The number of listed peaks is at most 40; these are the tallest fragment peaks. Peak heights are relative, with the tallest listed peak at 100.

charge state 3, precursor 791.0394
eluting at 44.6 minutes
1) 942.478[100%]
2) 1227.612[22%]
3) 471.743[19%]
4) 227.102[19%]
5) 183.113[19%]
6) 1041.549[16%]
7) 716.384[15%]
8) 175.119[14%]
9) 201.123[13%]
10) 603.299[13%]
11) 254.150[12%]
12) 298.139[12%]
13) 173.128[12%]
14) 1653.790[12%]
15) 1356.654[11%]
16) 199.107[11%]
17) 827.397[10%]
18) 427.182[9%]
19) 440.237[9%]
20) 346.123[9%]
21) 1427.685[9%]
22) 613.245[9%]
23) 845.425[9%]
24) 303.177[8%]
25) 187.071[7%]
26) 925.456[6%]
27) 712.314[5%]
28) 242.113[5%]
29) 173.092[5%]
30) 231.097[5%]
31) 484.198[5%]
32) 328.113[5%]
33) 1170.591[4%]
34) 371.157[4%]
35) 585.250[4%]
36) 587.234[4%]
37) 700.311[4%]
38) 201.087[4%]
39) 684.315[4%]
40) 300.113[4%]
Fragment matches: internal AT = 173.092, a2+ = 173.128, y1+ = 175.119, b2-H2O+ = 183.113, internal EG = 187.071, internal TP = 199.107, internal EA = 201.087, b2+ = 201.123, internal PE = 227.102, internal TE = 231.097, b3-H2O+ = 254.150, internal PEA = 298.139, y2+ = 303.177, internal TED-H2O = 328.113, internal TED = 346.123, internal PEAE = 427.182, y3+ = 440.237, y7++ = 471.743, y4+ = 603.299, internal PEAEGE = 613.245, b7-H2O+ = 700.311, y5+ = 716.384, y14++ = 827.397, y6+ = 845.425, y7-NH3+ = 925.456, y7+ = 942.478, y8+ = 1041.549, y9+ = 1170.591, y10+ = 1227.612, y11+ = 1356.654, y12+ = 1427.685, y14+ = 1653.790
What it could be:
#1 ISATEDTPEAEGEVPELYHQR (prob. 99%)
Monoisotopic mass: 2370.0975 Da
Precursor error: -0.5 ppm
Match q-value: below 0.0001
Protein's organism: Homo sapiens
Stretches of unproven order: I1-S2, A3-T7, P8-E9

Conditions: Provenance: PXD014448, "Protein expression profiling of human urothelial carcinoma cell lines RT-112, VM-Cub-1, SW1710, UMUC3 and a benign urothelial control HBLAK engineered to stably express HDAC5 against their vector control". Sample origin: Homo sapiens. The sample: strain: RT-112; material: cultured cells; genotype: HDAC5 overexpression (lentiviral); health: urothelial carcinoma; medium: DMEM GlutaMAX with 10% fetal calf serum. Peptides were produced with trypsin as the protease. Acquisition: HCD on Q Exactive.